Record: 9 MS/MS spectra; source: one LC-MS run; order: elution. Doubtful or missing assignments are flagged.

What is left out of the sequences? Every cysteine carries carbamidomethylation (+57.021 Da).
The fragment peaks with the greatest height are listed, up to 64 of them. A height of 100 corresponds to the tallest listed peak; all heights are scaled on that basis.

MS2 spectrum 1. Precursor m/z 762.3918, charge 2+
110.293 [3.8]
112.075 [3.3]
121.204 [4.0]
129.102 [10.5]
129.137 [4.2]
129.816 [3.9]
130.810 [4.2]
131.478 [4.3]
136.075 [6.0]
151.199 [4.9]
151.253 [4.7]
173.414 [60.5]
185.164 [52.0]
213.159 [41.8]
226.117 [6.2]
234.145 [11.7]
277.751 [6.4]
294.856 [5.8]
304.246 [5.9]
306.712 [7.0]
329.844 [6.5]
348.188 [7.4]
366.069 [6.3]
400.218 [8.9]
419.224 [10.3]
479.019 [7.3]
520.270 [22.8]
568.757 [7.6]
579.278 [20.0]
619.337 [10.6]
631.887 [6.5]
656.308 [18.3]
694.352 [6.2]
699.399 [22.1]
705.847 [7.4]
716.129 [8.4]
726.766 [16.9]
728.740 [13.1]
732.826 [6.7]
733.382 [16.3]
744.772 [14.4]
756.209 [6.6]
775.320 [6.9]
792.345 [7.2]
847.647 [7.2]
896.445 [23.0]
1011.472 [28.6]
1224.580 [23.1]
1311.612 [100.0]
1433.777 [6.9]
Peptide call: IVSGK(fo)DYNVTANSK
Probability correct: 0.90
Calculated mass: 1522.7627 Da
Explained peaks:
110.293 [3.8] <none>
112.075 [3.3] <none>
121.204 [4.0] <none>
129.102 [10.5] <y1-H2O>
129.137 [4.2] <none>
129.816 [3.9] <none>
130.810 [4.2] <none>
131.478 [4.3] <none>
136.075 [6.0] <Imm-Y>
151.199 [4.9] <none>
151.253 [4.7] <none>
173.414 [60.5] <none>
185.164 [52.0] <a2>
213.159 [41.8] <b2>
226.117 [6.2] <none>
234.145 [11.7] <y2>
277.751 [6.4] <none>
294.856 [5.8] <none>
304.246 [5.9] <none>
306.712 [7.0] <none>
329.844 [6.5] <none>
348.188 [7.4] <y3>
366.069 [6.3] <none>
400.218 [8.9] <int(VSGK(fo))>
419.224 [10.3] <y4>
479.019 [7.3] <none>
520.270 [22.8] <y5>
568.757 [7.6] <none>
579.278 [20.0] <none>
619.337 [10.6] <y6>
631.887 [6.5] <none>
656.308 [18.3] <y12++>
694.352 [6.2] <none>
699.399 [22.1] <none>
705.847 [7.4] <y13++>
716.129 [8.4] <none>
726.766 [16.9] <none>
728.740 [13.1] <none>
732.826 [6.7] <none>
733.382 [16.3] <y7>
744.772 [14.4] <none>
756.209 [6.6] <none>
775.320 [6.9] <none>
792.345 [7.2] <none>
847.647 [7.2] <none>
896.445 [23.0] <y8>
1011.472 [28.6] <y9>
1224.580 [23.1] <y11>
1311.612 [100.0] <y12>
1433.777 [6.9] <none>

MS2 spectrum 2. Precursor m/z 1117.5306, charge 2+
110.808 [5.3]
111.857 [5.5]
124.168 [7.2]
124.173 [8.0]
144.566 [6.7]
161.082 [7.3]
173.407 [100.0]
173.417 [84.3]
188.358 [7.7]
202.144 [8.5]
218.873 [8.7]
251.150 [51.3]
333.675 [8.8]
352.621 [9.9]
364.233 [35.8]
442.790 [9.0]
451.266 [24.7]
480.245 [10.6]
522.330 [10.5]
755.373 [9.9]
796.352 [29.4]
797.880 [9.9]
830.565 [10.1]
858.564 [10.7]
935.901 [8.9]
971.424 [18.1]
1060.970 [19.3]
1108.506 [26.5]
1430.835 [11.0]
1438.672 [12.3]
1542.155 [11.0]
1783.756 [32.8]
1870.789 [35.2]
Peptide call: LHISPSNMTNQNTN(deam)EYLEK
Probability correct: 0.35
Alternative assignments: LHISPSN(deam)MTNQNTNEYLEK 0.05; LHISPSNMTN(deam)QNTNEYLEK 0.05; LHISPSNMTNQN(deam)TNEYLEK 0.05
These differ only in where the modification sits.
Explained peaks (top candidate):
110.808 [5.3] <none>
111.857 [5.5] <none>
124.168 [7.2] <none>
124.173 [8.0] <none>
144.566 [6.7] <none>
161.082 [7.3] <none>
173.407 [100.0] <none>
173.417 [84.3] <none>
188.358 [7.7] <none>
202.144 [8.5] <none>
218.873 [8.7] <none>
251.150 [51.3] <b2>
333.675 [8.8] <none>
352.621 [9.9] <none>
364.233 [35.8] <b3>
442.790 [9.0] <none>
451.266 [24.7] <b4>
480.245 [10.6] <none>
522.330 [10.5] <none>
755.373 [9.9] <none>
796.352 [29.4] <y6>
797.880 [9.9] <none>
830.565 [10.1] <none>
858.564 [10.7] <none>
935.901 [8.9] <y16++>
971.424 [18.1] <b17-NH3++>
1060.970 [19.3] <y18++>
1108.506 [26.5] <precursor-H2O++>
1430.835 [11.0] <none>
1438.672 [12.3] <b13>
1542.155 [11.0] <none>
1783.756 [32.8] <y15>
1870.789 [35.2] <y16>

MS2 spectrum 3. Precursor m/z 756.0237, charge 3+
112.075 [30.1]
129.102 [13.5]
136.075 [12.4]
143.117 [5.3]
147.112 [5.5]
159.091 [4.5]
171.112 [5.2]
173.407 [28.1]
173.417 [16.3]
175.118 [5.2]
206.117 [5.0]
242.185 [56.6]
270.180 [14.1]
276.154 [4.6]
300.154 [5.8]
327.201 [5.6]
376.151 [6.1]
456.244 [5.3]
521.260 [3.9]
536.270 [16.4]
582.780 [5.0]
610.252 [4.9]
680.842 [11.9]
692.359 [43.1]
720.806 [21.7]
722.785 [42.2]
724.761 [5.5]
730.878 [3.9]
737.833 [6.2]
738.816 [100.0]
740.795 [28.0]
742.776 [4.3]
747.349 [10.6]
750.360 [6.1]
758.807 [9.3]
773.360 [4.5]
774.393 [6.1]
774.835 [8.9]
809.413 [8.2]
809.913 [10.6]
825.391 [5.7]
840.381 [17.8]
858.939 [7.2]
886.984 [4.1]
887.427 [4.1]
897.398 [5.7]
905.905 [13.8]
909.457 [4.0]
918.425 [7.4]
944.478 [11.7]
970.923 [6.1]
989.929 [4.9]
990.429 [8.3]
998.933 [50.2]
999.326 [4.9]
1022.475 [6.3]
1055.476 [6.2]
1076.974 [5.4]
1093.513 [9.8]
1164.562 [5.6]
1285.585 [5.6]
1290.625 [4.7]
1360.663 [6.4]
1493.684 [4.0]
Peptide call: K(fo)LGEMWNNTAADDKQPYEK
Probability correct: 0.90
Calculated mass: 2265.0372 Da
Explained peaks:
112.075 [30.1] <none>
129.102 [13.5] <a1>
136.075 [12.4] <Imm-Y>
143.117 [5.3] <none>
147.112 [5.5] <y1>
159.091 [4.5] <Imm-W>
171.112 [5.2] <none>
173.407 [28.1] <none>
173.417 [16.3] <none>
175.118 [5.2] <none>
206.117 [5.0] <none>
242.185 [56.6] <a2>
270.180 [14.1] <b2>
276.154 [4.6] <y2>
300.154 [5.8] <int(LGE)>
327.201 [5.6] <b3>
376.151 [6.1] <none>
456.244 [5.3] <b4>
521.260 [3.9] <none>
536.270 [16.4] <y4>
582.780 [5.0] <y10++>
610.252 [4.9] <none>
680.842 [11.9] <none>
692.359 [43.1] <none>
720.806 [21.7] <none>
722.785 [42.2] <none>
724.761 [5.5] <none>
730.878 [3.9] <none>
737.833 [6.2] <none>
738.816 [100.0] <none>
740.795 [28.0] <none>
742.776 [4.3] <none>
747.349 [10.6] <y13++>
750.360 [6.1] <none>
758.807 [9.3] <none>
773.360 [4.5] <b6>
774.393 [6.1] <none>
774.835 [8.9] <none>
809.413 [8.2] <none>
809.913 [10.6] <none>
825.391 [5.7] <none>
840.381 [17.8] <y14++>
858.939 [7.2] <none>
886.984 [4.1] <none>
887.427 [4.1] <none>
897.398 [5.7] <y15-NH3++>
905.905 [13.8] <y15++>
909.457 [4.0] <none>
918.425 [7.4] <none>
944.478 [11.7] <none>
970.923 [6.1] <none>
989.929 [4.9] <y17-H2O++>
990.429 [8.3] <y17-NH3++>
998.933 [50.2] <y17++>
999.326 [4.9] <none>
1022.475 [6.3] <y8>
1055.476 [6.2] <y18++>
1076.974 [5.4] <none>
1093.513 [9.8] <y9>
1164.562 [5.6] <y10>
1285.585 [5.6] <none>
1290.625 [4.7] <none>
1360.663 [6.4] <none>
1493.684 [4.0] <y13>

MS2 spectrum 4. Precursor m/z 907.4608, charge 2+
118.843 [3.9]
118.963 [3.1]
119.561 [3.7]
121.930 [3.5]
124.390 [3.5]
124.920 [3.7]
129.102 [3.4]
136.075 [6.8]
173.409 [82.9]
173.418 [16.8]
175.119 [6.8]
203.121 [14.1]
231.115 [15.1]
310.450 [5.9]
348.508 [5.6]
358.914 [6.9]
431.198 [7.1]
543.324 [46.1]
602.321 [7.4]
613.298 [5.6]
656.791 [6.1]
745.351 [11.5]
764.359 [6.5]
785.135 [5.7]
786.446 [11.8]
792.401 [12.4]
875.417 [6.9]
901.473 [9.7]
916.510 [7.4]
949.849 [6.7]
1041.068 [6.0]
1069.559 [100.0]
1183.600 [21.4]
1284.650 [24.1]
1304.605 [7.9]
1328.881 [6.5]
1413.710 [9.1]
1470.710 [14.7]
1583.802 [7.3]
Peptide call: VMLGETNPADSK(fo)PGTIR
Probability correct: 0.80
Alternative assignments: VMLGETNPADS(fo)KPGTIR 0.05
These differ only in where the modification sits.
Explained peaks (top candidate):
118.843 [3.9] <none>
118.963 [3.1] <none>
119.561 [3.7] <none>
121.930 [3.5] <none>
124.390 [3.5] <none>
124.920 [3.7] <none>
129.102 [3.4] <none>
136.075 [6.8] <none>
173.409 [82.9] <none>
173.418 [16.8] <none>
175.119 [6.8] <y1>
203.121 [14.1] <a2>
231.115 [15.1] <b2>
310.450 [5.9] <none>
348.508 [5.6] <none>
358.914 [6.9] <none>
431.198 [7.1] <int(MLGE)>
543.324 [46.1] <y5>
602.321 [7.4] <none>
613.298 [5.6] <b6-H2O>
656.791 [6.1] <none>
745.351 [11.5] <b7>
764.359 [6.5] <none>
785.135 [5.7] <none>
786.446 [11.8] <y7>
792.401 [12.4] <y15++>
875.417 [6.9] <none>
901.473 [9.7] <y8>
916.510 [7.4] <none>
949.849 [6.7] <none>
1041.068 [6.0] <none>
1069.559 [100.0] <y10>
1183.600 [21.4] <y11>
1284.650 [24.1] <y12>
1304.605 [7.9] <none>
1328.881 [6.5] <none>
1413.710 [9.1] <y13>
1470.710 [14.7] <y14>
1583.802 [7.3] <y15>

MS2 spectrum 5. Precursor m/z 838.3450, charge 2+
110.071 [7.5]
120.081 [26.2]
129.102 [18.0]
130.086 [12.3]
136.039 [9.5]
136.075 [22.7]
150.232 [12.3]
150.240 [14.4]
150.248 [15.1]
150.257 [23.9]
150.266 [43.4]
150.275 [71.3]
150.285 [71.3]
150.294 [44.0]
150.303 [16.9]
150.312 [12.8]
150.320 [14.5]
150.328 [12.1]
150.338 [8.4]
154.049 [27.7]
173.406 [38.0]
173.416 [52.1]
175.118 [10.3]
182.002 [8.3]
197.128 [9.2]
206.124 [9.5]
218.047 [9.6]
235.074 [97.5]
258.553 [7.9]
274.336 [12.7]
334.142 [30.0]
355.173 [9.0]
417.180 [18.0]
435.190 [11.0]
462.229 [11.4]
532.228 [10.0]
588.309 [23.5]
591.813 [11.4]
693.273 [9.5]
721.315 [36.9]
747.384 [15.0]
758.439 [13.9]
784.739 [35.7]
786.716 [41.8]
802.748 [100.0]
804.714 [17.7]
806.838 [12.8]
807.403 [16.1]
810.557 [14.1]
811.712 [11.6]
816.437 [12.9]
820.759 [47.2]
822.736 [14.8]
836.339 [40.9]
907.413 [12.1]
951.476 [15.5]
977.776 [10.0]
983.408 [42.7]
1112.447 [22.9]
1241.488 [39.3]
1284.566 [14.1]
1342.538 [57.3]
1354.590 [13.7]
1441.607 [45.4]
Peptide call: SM(ox)VTEEFN(deam)GSDWEK
Probability correct: 0.99
Calculated mass: 1674.6719 Da
Explained peaks:
110.071 [7.5] <none>
120.081 [26.2] <Imm-F>
129.102 [18.0] <y1-H2O>
130.086 [12.3] <y1-NH3>
136.039 [9.5] <none>
136.075 [22.7] <none>
150.232 [12.3] <none>
150.240 [14.4] <none>
150.248 [15.1] <none>
150.257 [23.9] <none>
150.266 [43.4] <none>
150.275 [71.3] <none>
150.285 [71.3] <none>
150.294 [44.0] <none>
150.303 [16.9] <none>
150.312 [12.8] <none>
150.320 [14.5] <none>
150.328 [12.1] <none>
150.338 [8.4] <none>
154.049 [27.7] <none>
173.406 [38.0] <none>
173.416 [52.1] <none>
175.118 [10.3] <none>
182.002 [8.3] <none>
197.128 [9.2] <none>
206.124 [9.5] <none>
218.047 [9.6] <none>
235.074 [97.5] <b2>
258.553 [7.9] <none>
274.336 [12.7] <none>
334.142 [30.0] <b3>
355.173 [9.0] <none>
417.180 [18.0] <b4-H2O>
435.190 [11.0] <b4>
462.229 [11.4] <y3>
532.228 [10.0] <none>
588.309 [23.5] <none>
591.813 [11.4] <none>
693.273 [9.5] <b6>
721.315 [36.9] <y6>
747.384 [15.0] <none>
758.439 [13.9] <none>
784.739 [35.7] <none>
786.716 [41.8] <none>
802.748 [100.0] <none>
804.714 [17.7] <none>
806.838 [12.8] <none>
807.403 [16.1] <none>
810.557 [14.1] <none>
811.712 [11.6] <none>
816.437 [12.9] <none>
820.759 [47.2] <none>
822.736 [14.8] <none>
836.339 [40.9] <y7>
907.413 [12.1] <none>
951.476 [15.5] <none>
977.776 [10.0] <none>
983.408 [42.7] <y8>
1112.447 [22.9] <y9>
1241.488 [39.3] <y10>
1284.566 [14.1] <none>
1342.538 [57.3] <y11>
1354.590 [13.7] <none>
1441.607 [45.4] <y12>

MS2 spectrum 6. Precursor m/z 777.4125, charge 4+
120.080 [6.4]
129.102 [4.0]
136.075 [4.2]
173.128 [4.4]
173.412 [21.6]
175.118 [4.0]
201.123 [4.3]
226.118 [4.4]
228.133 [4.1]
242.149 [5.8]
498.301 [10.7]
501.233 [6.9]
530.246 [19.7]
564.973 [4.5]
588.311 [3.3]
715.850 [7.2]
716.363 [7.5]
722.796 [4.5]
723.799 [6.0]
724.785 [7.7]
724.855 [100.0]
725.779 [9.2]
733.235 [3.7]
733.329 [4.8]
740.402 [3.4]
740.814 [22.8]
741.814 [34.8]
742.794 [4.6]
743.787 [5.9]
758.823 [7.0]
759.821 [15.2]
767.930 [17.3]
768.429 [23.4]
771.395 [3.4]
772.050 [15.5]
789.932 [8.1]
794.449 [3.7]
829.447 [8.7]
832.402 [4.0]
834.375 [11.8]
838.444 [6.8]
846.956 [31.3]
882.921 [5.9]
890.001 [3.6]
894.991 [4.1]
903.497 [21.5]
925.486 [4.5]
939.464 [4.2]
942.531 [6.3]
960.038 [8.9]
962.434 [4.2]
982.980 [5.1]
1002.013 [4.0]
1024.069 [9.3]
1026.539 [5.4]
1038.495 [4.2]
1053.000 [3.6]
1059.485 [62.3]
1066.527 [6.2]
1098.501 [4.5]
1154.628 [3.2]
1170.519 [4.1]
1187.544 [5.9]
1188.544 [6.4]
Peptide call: VREIPQAMTKPEVVNILQPQTTMNPDR picked at isotope +1
Probability correct: 0.99
Calculated mass: 3104.6111 Da
Explained peaks:
120.080 [6.4] <b2-NH3++>
129.102 [4.0] <none>
136.075 [4.2] <none>
173.128 [4.4] <none>
173.412 [21.6] <none>
175.118 [4.0] <y1>
201.123 [4.3] <none>
226.118 [4.4] <none>
228.133 [4.1] <none>
242.149 [5.8] <none>
498.301 [10.7] <b4>
501.233 [6.9] <none>
530.246 [19.7] <y9++>
564.973 [4.5] <b15+++>
588.311 [3.3] <none>
715.850 [7.2] <none>
716.363 [7.5] <none>
722.796 [4.5] <none>
723.799 [6.0] <none>
724.785 [7.7] <none>
724.855 [100.0] <none>
725.779 [9.2] <none>
733.235 [3.7] <none>
733.329 [4.8] <y6>
740.402 [3.4] <b13++>
740.814 [22.8] <none>
741.814 [34.8] <none>
742.794 [4.6] <none>
743.787 [5.9] <none>
758.823 [7.0] <none>
759.821 [15.2] <none>
767.930 [17.3] <none>
768.429 [23.4] <none>
771.395 [3.4] <y20+++>
772.050 [15.5] <none>
789.932 [8.1] <b14++>
794.449 [3.7] <b7>
829.447 [8.7] <none>
832.402 [4.0] <none>
834.375 [11.8] <y7>
838.444 [6.8] <b15-NH3++>
846.956 [31.3] <b15++>
882.921 [5.9] <none>
890.001 [3.6] <none>
894.991 [4.1] <b16-NH3++>
903.497 [21.5] <b16++>
925.486 [4.5] <b8>
939.464 [4.2] <none>
942.531 [6.3] <none>
960.038 [8.9] <b17++>
962.434 [4.2] <y8>
982.980 [5.1] <none>
1002.013 [4.0] <none>
1024.069 [9.3] <b18++>
1026.539 [5.4] <b9>
1038.495 [4.2] <none>
1053.000 [3.6] <none>
1059.485 [62.3] <y9>
1066.527 [6.2] <none>
1098.501 [4.5] <none>
1154.628 [3.2] <b10>
1170.519 [4.1] <y10-NH3>
1187.544 [5.9] <y10>
1188.544 [6.4] <y10 M+1>

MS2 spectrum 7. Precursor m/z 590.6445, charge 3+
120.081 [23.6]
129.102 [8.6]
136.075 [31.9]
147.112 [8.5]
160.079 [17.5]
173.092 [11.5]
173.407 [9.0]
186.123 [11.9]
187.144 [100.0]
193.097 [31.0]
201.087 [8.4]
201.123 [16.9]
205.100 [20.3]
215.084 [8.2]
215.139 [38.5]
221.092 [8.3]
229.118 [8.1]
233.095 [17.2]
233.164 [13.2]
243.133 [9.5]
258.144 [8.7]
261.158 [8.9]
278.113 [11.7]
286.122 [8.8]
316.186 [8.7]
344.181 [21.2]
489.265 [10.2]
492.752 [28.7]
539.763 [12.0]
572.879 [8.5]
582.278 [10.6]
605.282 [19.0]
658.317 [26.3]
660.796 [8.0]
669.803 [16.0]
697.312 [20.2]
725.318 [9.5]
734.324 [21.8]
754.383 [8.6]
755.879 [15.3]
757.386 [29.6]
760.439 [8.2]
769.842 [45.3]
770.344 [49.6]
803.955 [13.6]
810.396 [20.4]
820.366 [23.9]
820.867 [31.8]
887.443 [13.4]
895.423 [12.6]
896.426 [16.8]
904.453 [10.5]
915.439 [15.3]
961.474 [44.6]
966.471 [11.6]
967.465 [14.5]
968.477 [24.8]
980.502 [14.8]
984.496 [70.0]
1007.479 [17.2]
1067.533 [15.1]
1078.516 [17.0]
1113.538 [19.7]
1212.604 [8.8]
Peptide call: TITLEVEPSDT(-h2o)IENVK
Probability correct: 0.45
Alternative assignments: TITLEVEPS(-h2o)DTIENVK 0.20; TITLEVEPSD(-h2o)TIENVK 0.20
These differ only in where the modification sits.
Explained peaks (top candidate):
120.081 [23.6] <none>
129.102 [8.6] <y1-H2O>
136.075 [31.9] <none>
147.112 [8.5] <y1>
160.079 [17.5] <none>
173.092 [11.5] <none>
173.407 [9.0] <none>
186.123 [11.9] <none>
187.144 [100.0] <a2>
193.097 [31.0] <none>
201.087 [8.4] <none>
201.123 [16.9] <none>
205.100 [20.3] <none>
215.084 [8.2] <none>
215.139 [38.5] <b2>
221.092 [8.3] <none>
229.118 [8.1] <none>
233.095 [17.2] <none>
233.164 [13.2] <none>
243.133 [9.5] <none>
258.144 [8.7] <none>
261.158 [8.9] <none>
278.113 [11.7] <none>
286.122 [8.8] <none>
316.186 [8.7] <b3>
344.181 [21.2] <int(TLE)>
489.265 [10.2] <y4>
492.752 [28.7] <y9++>
539.763 [12.0] <none>
572.879 [8.5] <none>
582.278 [10.6] <none>
605.282 [19.0] <none>
658.317 [26.3] <none>
660.796 [8.0] <none>
669.803 [16.0] <none>
697.312 [20.2] <none>
725.318 [9.5] <none>
734.324 [21.8] <none>
754.383 [8.6] <none>
755.879 [15.3] <none>
757.386 [29.6] <none>
760.439 [8.2] <none>
769.842 [45.3] <none>
770.344 [49.6] <none>
803.955 [13.6] <none>
810.396 [20.4] <none>
820.366 [23.9] <none>
820.867 [31.8] <none>
887.443 [13.4] <y8>
895.423 [12.6] <none>
896.426 [16.8] <none>
904.453 [10.5] <none>
915.439 [15.3] <none>
961.474 [44.6] <none>
966.471 [11.6] <none>
967.465 [14.5] <y9-NH3>
968.477 [24.8] <none>
980.502 [14.8] <none>
984.496 [70.0] <y9>
1007.479 [17.2] <none>
1067.533 [15.1] <none>
1078.516 [17.0] <none>
1113.538 [19.7] <y10>
1212.604 [8.8] <y11>

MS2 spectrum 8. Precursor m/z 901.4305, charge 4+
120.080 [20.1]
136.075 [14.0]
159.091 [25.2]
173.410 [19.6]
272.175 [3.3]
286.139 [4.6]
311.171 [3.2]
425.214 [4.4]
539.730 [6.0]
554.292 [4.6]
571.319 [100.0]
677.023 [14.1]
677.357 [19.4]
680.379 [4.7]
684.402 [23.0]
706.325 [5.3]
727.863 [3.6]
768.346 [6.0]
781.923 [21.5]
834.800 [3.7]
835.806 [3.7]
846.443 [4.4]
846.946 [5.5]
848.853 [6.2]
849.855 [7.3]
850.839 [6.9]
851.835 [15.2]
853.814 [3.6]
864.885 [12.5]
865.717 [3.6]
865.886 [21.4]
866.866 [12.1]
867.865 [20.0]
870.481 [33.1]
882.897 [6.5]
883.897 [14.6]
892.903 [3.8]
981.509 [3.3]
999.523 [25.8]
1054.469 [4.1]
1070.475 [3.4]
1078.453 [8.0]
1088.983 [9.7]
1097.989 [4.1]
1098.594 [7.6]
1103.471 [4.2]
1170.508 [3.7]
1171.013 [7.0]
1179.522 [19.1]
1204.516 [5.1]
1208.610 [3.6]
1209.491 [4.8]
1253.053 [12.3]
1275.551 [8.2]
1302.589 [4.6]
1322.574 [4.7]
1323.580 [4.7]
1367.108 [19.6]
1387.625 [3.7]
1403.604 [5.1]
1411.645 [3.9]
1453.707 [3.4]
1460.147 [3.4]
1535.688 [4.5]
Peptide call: MSMKEVDEQMLNVQN(deam)KNSSYFVEWIPNNVK
Probability correct: 0.45
Alternative assignments: MSMKEVDEQMLNVQNKN(deam)SSYFVEWIPNNVK 0.40; MSMKEVDEQMLNVQ(deam)NKNSSYFVEWIPNNVK 0.05
These differ only in where the modification sits.
Explained peaks (top candidate):
120.080 [20.1] <Imm-F>
136.075 [14.0] <Imm-Y>
159.091 [25.2] <Imm-W>
173.410 [19.6] <none>
272.175 [3.3] <none>
286.139 [4.6] <none>
311.171 [3.2] <none>
425.214 [4.4] <int(PNNV)>
539.730 [6.0] <b9++>
554.292 [4.6] <y5-NH3>
571.319 [100.0] <y5>
677.023 [14.1] <none>
677.357 [19.4] <none>
680.379 [4.7] <none>
684.402 [23.0] <y6>
706.325 [5.3] <b6>
727.863 [3.6] <none>
768.346 [6.0] <b13++>
781.923 [21.5] <none>
834.800 [3.7] <none>
835.806 [3.7] <none>
846.443 [4.4] <none>
846.946 [5.5] <none>
848.853 [6.2] <none>
849.855 [7.3] <none>
850.839 [6.9] <none>
851.835 [15.2] <none>
853.814 [3.6] <none>
864.885 [12.5] <none>
865.717 [3.6] <none>
865.886 [21.4] <none>
866.866 [12.1] <none>
867.865 [20.0] <none>
870.481 [33.1] <y7>
882.897 [6.5] <none>
883.897 [14.6] <none>
892.903 [3.8] <none>
981.509 [3.3] <y8-H2O>
999.523 [25.8] <y8>
1054.469 [4.1] <b18++>
1070.475 [3.4] <none>
1078.453 [8.0] <b9>
1088.983 [9.7] <b19-H2O++>
1097.989 [4.1] <b19++>
1098.594 [7.6] <y9>
1103.471 [4.2] <none>
1170.508 [3.7] <b20-H2O++>
1171.013 [7.0] <b20-NH3++>
1179.522 [19.1] <b20++>
1204.516 [5.1] <none>
1208.610 [3.6] <none>
1209.491 [4.8] <b10>
1253.053 [12.3] <b21++>
1275.551 [8.2] <none>
1302.589 [4.6] <b22++>
1322.574 [4.7] <b11>
1323.580 [4.7] <b11 M+1>
1367.108 [19.6] <b23++>
1387.625 [3.7] <none>
1403.604 [5.1] <none>
1411.645 [3.9] <none>
1453.707 [3.4] <none>
1460.147 [3.4] <b24++>
1535.688 [4.5] <b13>

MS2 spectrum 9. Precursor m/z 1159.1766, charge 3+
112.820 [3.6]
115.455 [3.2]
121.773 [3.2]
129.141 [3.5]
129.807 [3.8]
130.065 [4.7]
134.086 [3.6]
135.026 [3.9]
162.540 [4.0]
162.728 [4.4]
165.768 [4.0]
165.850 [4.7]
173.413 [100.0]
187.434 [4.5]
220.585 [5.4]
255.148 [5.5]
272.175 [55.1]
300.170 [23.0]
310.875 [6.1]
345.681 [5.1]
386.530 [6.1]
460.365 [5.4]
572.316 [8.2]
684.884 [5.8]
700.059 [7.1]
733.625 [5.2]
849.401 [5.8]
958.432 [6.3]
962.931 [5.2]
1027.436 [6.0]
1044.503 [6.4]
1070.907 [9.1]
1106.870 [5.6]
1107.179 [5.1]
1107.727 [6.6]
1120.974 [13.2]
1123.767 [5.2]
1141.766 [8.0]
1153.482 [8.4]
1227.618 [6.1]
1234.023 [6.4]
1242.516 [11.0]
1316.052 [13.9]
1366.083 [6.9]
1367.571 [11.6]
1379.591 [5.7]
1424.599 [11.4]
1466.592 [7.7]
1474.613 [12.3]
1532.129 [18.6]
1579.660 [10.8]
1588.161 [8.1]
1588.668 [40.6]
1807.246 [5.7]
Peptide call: WILDTDTFNEWMN(deam)EEDYEVNDDKNPVSR
Probability correct: 0.60
Alternative assignments: WILDTDTFN(deam)EWMNEEDYEVNDDKNPVSR 0.10
These differ only in where the modification sits.
Explained peaks (top candidate):
112.820 [3.6] <none>
115.455 [3.2] <none>
121.773 [3.2] <none>
129.141 [3.5] <none>
129.807 [3.8] <none>
130.065 [4.7] <none>
134.086 [3.6] <none>
135.026 [3.9] <none>
162.540 [4.0] <none>
162.728 [4.4] <none>
165.768 [4.0] <none>
165.850 [4.7] <none>
173.413 [100.0] <none>
187.434 [4.5] <none>
220.585 [5.4] <none>
255.148 [5.5] <none>
272.175 [55.1] <a2>
300.170 [23.0] <b2>
310.875 [6.1] <none>
345.681 [5.1] <none>
386.530 [6.1] <none>
460.365 [5.4] <none>
572.316 [8.2] <y5>
684.884 [5.8] <none>
700.059 [7.1] <none>
733.625 [5.2] <none>
849.401 [5.8] <none>
958.432 [6.3] <none>
962.931 [5.2] <none>
1027.436 [6.0] <none>
1044.503 [6.4] <y9>
1070.907 [9.1] <none>
1106.870 [5.6] <none>
1107.179 [5.1] <none>
1107.727 [6.6] <none>
1120.974 [13.2] <y18++>
1123.767 [5.2] <none>
1141.766 [8.0] <none>
1153.482 [8.4] <none>
1227.618 [6.1] <none>
1234.023 [6.4] <none>
1242.516 [11.0] <y20++>
1316.052 [13.9] <y21++>
1366.083 [6.9] <none>
1367.571 [11.6] <none>
1379.591 [5.7] <none>
1424.599 [11.4] <none>
1466.592 [7.7] <none>
1474.613 [12.3] <y24++>
1532.129 [18.6] <y25++>
1579.660 [10.8] <y26-H2O++>
1588.161 [8.1] <none>
1588.668 [40.6] <y26++>
1807.246 [5.7] <none>

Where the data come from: Origin (species): Homo sapiens. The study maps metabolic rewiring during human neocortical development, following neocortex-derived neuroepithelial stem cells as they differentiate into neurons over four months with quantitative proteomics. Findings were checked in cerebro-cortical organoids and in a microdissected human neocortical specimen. Proteolytic enzyme: trypsin. Instrument used: Orbitrap Fusion. Fragmentation used: HCD.